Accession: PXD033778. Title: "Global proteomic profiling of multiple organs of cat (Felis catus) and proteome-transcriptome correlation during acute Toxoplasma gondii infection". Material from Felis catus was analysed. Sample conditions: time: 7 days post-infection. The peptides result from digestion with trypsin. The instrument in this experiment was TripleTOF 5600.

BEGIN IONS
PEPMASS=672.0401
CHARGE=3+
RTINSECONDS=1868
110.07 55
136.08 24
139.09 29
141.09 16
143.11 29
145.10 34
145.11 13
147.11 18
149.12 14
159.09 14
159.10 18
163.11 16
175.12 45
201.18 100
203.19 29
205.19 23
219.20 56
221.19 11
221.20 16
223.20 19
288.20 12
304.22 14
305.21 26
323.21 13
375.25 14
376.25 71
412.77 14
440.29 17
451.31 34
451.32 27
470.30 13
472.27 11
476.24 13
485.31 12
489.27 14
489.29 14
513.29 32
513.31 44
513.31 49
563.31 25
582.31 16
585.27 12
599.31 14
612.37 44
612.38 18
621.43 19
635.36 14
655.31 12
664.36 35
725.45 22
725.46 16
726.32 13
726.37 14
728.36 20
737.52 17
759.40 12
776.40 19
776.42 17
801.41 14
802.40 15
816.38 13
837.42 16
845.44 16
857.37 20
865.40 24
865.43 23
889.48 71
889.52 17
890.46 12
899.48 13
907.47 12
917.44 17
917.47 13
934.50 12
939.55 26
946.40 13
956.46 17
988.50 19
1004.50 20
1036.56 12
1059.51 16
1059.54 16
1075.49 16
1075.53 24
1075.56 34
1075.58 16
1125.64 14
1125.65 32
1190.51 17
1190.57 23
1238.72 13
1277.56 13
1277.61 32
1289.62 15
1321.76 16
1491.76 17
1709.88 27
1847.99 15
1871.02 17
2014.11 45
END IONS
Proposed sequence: (itraq8)-K(itraq8)SDADITWNSLR
Match probability: 99%
Mods: an iTRAQ 8-plex tag on the N-terminus and an iTRAQ 8-plex tag on K1
Backbone bonds with an ion: 9 of 11
Source protein: Lactotransferrin (LTF, A0ABI7ZHK1)
Position in protein: 460-471
Precursor neutral mass: 2013.098 Da
Order not fixed by the main ion series: T7-W8, N9-S10
Fragment annotation: immonium W = 159.09 | y1 = 175.12 | y2 = 288.20 | whole tag = 305.21 | b2^2 = 412.77 | y4 = 489.27 | b1 = 737.52 | y6 = 776.40 | y7 = 889.48 | b3 = 939.55 | y8 = 1004.50 | y9 = 1075.56 | b5 = 1125.64 | y10 = 1190.57 | b6 = 1238.72 | y11 = 1277.61 | b7-H2O = 1321.76 | b10-NH3 = 1709.88 | precursor = 2014.11